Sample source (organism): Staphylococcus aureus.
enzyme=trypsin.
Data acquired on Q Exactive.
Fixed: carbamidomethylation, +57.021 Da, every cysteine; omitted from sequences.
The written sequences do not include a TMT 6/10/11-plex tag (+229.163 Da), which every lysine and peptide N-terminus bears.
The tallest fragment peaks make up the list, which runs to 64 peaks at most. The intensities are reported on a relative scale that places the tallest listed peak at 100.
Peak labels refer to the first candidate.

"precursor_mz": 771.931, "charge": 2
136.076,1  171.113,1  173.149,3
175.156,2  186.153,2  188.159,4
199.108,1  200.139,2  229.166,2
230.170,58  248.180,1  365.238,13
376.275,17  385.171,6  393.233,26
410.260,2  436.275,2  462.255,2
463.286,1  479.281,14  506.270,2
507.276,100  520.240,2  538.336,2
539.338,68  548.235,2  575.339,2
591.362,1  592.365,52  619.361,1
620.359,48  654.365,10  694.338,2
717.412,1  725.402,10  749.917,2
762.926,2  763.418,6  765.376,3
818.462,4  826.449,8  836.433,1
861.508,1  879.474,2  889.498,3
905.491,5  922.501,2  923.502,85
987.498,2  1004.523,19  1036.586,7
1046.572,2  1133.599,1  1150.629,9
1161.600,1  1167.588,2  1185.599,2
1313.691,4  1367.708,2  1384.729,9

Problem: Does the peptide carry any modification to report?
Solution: The answer is no.

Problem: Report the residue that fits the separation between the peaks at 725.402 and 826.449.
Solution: A residue mass of 101.048, that of threonine (T), matches the observed gap of 101.047.

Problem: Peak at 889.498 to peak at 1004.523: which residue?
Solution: The gap amounts to 115.025; the matching residue is aspartate (D) at residue mass 115.027.

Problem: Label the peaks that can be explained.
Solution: 136.08 (imm(Y)); 171.11 (int PT-28); 199.11 (int PT); 230.17 (whole tag); 365.24 (a1); 376.28 (y1); 385.17 (int PTAD); 393.23 (b1); 462.26 (y6^2); 479.28 (a2); 507.28 (b2); 539.34 (y2); 548.24 (int PTADY); 592.37 (a3); 620.36 (b3); 654.37 (y3); 717.41 (b4); 725.40 (y4); 762.93 (precursor-18^2); 763.42 (precursor-17^2); 818.46 (b5); 826.45 (y5); 861.51 (a6); 889.50 (b6); 905.49 (y6-18); 923.50 (y6); 987.50 (b7-17); 1004.52 (b7); 1036.59 (y7); 1133.60 (y8-17); 1150.63 (y8); 1167.59 (b8)

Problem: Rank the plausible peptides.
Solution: YNIPTADYK (prob. 0.99)